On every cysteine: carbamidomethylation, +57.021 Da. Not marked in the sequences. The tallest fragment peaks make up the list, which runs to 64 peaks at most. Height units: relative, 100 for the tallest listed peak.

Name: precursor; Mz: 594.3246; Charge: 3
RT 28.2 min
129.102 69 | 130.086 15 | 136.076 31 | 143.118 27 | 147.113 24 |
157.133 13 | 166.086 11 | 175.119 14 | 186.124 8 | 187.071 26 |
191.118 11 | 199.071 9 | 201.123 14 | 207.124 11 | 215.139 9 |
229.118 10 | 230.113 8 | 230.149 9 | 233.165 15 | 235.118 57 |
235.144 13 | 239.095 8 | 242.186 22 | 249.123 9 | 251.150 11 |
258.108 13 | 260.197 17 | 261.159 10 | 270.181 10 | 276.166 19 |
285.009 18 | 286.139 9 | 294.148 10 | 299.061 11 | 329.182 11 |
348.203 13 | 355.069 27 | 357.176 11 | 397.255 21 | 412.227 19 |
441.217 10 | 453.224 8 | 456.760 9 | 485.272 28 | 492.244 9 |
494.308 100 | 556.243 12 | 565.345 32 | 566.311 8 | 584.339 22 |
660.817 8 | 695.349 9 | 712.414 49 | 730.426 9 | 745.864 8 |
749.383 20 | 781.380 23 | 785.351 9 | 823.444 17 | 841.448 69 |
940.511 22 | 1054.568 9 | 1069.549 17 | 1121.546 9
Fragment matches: 147.113 -> y1; 260.197 -> y2; 397.255 -> y3; 494.308 -> y4; 565.345 -> y5; 712.414 -> y6; 1054.568 -> y10; 187.071 -> b2; 258.108 -> b3; 357.176 -> b4; 485.272 -> b5; 841.448 -> b9; 940.511 -> b10; 1069.549 -> b11; 129.102 -> y1-H2O; 130.086 -> y1-NH3; 242.186 -> y2-H2O; 230.113 -> a3; 329.182 -> a4; 201.123 -> internal-VE-CO; 207.124 -> internal-PH-CO; 229.118 -> internal-VE; 235.118 -> internal-PH; 251.150 -> internal-HI; 286.139 -> internal-N(+0.98)AV; 348.203 -> internal-PHI; 453.224 -> internal-FAPH
Sequences that fit: {"AN(+0.98)AVKLEGGVEFAPHIK": 0.98}
Modified residues: deamidation on N2
Elemental formula: C81H129N21O24
Theoretical neutral mass: 1779.9519 Da
Mass error: +0.0 ppm
Share of listed intensity explained: 59%
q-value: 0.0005
From protein: 3-methyl-2-oxobutanoate hydroxymethyltransferase (panB, C7GCJ1)
Measured neutral mass: 1779.952 Da

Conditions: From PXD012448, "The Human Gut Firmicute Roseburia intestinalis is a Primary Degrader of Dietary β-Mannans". Sampled organism(s): Roseburia intestinalis L1-82. Digest: trypsin. The fragmentation method was HCD, and the measurements were made on Q Exactive.